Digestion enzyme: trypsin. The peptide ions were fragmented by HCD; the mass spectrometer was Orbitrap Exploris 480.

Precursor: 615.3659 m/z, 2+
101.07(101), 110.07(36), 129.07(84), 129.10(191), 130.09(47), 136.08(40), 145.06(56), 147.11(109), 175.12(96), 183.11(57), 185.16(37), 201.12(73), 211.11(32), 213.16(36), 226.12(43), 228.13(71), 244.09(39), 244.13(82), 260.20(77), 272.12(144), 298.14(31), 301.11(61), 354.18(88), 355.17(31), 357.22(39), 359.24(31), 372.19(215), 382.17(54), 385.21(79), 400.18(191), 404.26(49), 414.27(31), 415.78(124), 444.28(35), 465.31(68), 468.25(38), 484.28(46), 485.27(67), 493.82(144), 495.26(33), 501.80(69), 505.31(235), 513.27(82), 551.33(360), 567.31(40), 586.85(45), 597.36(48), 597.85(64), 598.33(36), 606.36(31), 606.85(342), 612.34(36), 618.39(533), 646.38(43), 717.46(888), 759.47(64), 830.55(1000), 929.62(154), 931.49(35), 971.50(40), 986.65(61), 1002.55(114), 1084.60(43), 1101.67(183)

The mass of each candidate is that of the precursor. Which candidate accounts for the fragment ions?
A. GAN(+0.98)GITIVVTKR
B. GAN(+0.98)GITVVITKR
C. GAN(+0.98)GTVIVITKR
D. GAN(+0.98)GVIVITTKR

D; GAN(+0.98)GVIVITTKR. Match counts for b and y ions: 12 for A, 12 for B, 12 for C and 21 for D.

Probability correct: 0.99
Peak assignments:
a2	101.07
b2	129.07
y1	175.12
int. VI-CO	185.16
int. VI	213.16
b3	244.09
int. N(+0.98)GV	272.12
b4	301.11
y6++	359.24
a5	372.19
b5-H2O	382.17
int. N(+0.98)GVI	385.21
b5	400.18
y3	404.26
y7++	415.78
int. ITTK	444.28
y8++	465.31
a6	485.27
y9++	493.82
b6-H2O	495.26
y4	505.31
b6	513.27
y10++	551.33
y11++	586.85
prec-H2O++	606.36
prec-NH3++	606.85
b7	612.34
y5	618.39
y6	717.46
y7	830.55
y8	929.62
y9	986.65
y10	1101.67